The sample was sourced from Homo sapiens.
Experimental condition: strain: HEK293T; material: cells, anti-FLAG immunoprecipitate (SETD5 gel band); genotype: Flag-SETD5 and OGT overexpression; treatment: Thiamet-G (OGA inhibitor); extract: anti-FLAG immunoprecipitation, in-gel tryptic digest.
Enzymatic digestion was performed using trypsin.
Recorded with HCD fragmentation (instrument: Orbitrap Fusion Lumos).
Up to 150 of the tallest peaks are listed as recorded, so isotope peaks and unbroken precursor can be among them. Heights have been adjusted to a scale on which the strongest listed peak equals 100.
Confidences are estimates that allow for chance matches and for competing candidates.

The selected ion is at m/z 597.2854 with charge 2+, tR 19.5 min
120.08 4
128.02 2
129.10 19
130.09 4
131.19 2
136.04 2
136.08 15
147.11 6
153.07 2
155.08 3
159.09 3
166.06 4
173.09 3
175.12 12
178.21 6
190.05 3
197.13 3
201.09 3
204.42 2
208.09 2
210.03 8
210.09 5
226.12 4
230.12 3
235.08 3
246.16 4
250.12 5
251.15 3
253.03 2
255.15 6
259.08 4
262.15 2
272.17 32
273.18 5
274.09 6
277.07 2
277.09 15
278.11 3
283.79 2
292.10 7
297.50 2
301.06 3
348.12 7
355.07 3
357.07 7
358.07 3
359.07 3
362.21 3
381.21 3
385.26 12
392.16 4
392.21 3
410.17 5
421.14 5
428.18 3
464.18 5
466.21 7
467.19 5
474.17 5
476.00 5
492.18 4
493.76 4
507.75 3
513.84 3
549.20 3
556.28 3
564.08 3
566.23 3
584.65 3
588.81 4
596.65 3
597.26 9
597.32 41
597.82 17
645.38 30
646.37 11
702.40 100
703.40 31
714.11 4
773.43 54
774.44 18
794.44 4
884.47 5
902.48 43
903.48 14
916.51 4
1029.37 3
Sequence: GSM(+15.99)EAGPYLPR
Est. probability: 0.99
Mods: oxidation on M3; Formula: C51H80N14O17S; Precursor error: +1.3 ppm; Explained intensity: 64%; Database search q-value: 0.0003; Protein match: Rho guanine nucleotide exchange factor 40 (ARHGEF40, Q8TER5); Taxon: Homo sapiens; Observed mass: 1192.556 Da; Residues the ladder does not order: G1-M3, P7-Y8
Ions assigned:
- Imm-Y, 136.08
- int GP, 155.08
- int EA-28, 173.09
- y1, 175.12
- int EA, 201.09
- int AGP, 226.12
- int SM(+15.99), 235.08
- y2-17, 255.15
- int M(+15.99)E-18, 259.08
- y2, 272.17
- y2 isotope, 273.18
- b3-18, 274.09
- int M(+15.99)E, 277.09
- b3, 292.10
- int M(+15.99)EA, 348.12
- y3, 385.26
- b4, 421.14
- b5-64, 428.18
- a5, 464.18
- b5-18, 474.17
- b5, 492.18
- b6, 549.20
- y5, 645.38
- y5 isotope, 646.37
- y6, 702.40
- y6 isotope, 703.40
- y7, 773.43
- y7 isotope, 774.44
- y8-18, 884.47
- y8, 902.48
- y8 isotope, 903.48